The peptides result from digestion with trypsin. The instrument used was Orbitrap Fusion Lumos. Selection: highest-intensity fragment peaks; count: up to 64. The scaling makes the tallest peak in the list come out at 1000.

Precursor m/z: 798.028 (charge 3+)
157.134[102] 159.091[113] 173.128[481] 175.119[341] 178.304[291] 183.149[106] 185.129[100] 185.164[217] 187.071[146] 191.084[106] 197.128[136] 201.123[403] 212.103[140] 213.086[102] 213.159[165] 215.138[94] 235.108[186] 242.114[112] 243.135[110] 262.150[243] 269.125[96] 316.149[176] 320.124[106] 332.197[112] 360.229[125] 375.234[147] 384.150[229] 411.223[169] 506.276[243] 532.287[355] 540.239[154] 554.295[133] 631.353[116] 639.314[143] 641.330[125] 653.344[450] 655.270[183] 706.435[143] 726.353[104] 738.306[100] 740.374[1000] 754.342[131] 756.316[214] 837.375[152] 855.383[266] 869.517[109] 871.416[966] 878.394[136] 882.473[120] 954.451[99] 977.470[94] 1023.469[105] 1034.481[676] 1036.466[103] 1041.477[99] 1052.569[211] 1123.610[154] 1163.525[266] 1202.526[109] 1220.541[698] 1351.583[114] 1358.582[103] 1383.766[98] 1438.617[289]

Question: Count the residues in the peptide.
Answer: It has 22 residues.

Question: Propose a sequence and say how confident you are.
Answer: TVDPNGDGVVSMGEYM(+15.99)AFMISR, probability 90%; alternatively TVDPNGDGVVSMGEYMAFM(+15.99)ISR, probability 5%
Same sequence; the site is what is uncertain.

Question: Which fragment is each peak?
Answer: 871.416 = y7, 1220.541 = y10, 1034.481 = y8, 173.128 = a2, 653.344 = y5, 201.123 = b2, 175.119 = y1, 1438.617 = y12, 855.383 = b9, 1163.525 = y9, 506.276 = y4, 262.150 = y2, 384.150 = int DPNG, 756.316 = b8, 316.149 = b3, 540.239 = int PNGDGV, 837.375 = b9-18, 375.234 = y3, 187.071 = int GE, 212.103 = int PN, 1351.583 = y11, 1202.526 = y10-18, 1023.469 = b11-18, 1358.582 = b14, 213.086 = int DP, 738.306 = b8-18, 954.451 = b10, 1041.477 = b11, 269.125 = int PNG

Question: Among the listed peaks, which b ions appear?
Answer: b2, b3, b8, b9, b10, b11 and b14.

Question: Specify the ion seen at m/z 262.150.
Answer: For m/z 262.150, the assignment is y2: the last 2 residues (SR), charge 1+.

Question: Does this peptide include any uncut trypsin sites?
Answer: Zero.

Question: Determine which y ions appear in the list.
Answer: y1, y2, y3, y4, y5, y7, y8, y9, y10, y11 and y12.